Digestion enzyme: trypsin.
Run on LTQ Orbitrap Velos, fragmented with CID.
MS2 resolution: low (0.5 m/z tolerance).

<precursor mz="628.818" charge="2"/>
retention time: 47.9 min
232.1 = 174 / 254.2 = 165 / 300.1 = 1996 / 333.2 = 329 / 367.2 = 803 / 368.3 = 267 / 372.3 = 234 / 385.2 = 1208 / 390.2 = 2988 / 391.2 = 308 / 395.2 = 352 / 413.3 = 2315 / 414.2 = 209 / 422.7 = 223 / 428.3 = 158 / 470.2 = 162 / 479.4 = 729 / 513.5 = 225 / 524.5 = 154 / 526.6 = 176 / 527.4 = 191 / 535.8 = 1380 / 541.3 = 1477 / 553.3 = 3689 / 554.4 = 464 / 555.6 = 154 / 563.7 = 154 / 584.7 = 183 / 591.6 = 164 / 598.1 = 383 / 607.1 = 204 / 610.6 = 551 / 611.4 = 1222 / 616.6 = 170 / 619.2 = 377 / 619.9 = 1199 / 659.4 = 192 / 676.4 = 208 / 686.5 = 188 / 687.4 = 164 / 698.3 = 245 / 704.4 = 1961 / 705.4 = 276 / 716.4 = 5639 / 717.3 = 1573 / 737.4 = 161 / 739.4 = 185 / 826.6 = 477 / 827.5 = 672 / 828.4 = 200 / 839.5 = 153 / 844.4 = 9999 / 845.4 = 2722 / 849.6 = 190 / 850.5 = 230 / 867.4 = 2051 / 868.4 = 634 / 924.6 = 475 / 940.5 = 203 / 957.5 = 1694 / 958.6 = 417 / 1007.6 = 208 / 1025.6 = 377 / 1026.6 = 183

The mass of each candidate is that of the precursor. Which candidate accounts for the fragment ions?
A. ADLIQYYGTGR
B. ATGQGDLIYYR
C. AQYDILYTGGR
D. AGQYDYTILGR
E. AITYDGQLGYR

Option: A; peptide: ADLIQYYGTGR.

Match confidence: 0.99
Assignments: {"y3": 333.2, "y4": 390.2, "y5": 553.3, "y6": 716.4, "y7": 844.4, "y7++": 422.7, "y8": 957.5, "y8++": 479.4, "y9++": 535.8, "b3": 300.1, "b4": 413.3, "b5": 541.3, "b6": 704.4, "b7": 867.4, "b8": 924.6, "b9": 1025.6, "y4-H2O": 372.3, "y6-H2O": 698.3, "y8-NH3": 940.5, "b4-H2O": 395.2, "b7-NH3": 850.5, "b9-H2O": 1007.6, "a4": 385.2, "a6": 676.4, "p-H2O++": 619.9, "y4 13C": 391.2, "b4 13C": 414.2, "y5 13C": 554.4, "b6 13C": 705.4, "y6 13C": 717.3, "y7 13C": 845.4, "b7 13C": 868.4, "y8 13C": 958.6, "b9 13C": 1026.6}